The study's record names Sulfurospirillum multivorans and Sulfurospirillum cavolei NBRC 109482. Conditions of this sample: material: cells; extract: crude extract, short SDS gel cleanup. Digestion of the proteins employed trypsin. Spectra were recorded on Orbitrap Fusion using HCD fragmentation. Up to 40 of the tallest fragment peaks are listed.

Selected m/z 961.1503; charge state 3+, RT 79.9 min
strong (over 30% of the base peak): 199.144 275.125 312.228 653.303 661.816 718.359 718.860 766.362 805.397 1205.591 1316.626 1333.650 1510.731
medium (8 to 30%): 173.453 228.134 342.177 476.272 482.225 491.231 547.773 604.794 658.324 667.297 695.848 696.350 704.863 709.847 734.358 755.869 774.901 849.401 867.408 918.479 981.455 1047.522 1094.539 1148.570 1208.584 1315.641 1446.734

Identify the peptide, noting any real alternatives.
HHQTYVTNLNNLIQGTELAEESLEK
Match probability: 99%
Alternatives: none in contention

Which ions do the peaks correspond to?
ion	m/z
int NL	228.134
b2	275.125
int NLN	342.177
y4	476.272
b8-H2O^2	482.225
b8^2	491.231
b9^2	547.773
b10^2	604.794
b11-NH3^2	653.303
y12-H2O^2	658.324
b11^2	661.816
b5	667.297
b12-NH3^2	709.847
b12^2	718.359
b12^2 M+1	718.860
y6	734.358
b6	766.362
b13^2	774.901
y7	805.397
b7-H2O	849.401
b7	867.408
y8	918.479
b8	981.455
y9	1047.522
b9	1094.539
y10	1148.570
y11	1205.591
b10	1208.584
y12-H2O	1315.641
y12-NH3	1316.626
y12	1333.650
y13	1446.734

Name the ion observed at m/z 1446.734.
It is y13 at m/z 1446.734: the last 13 residues (IQGTELAEESLEK), charge 1+.

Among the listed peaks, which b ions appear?
b2, b5, b6, b7, b8, b9, b10, b11, b12 and b13.

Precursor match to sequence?
Theoretical m/z = 961.1491, thus error = +1.3 ppm.

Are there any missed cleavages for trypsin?
It has none.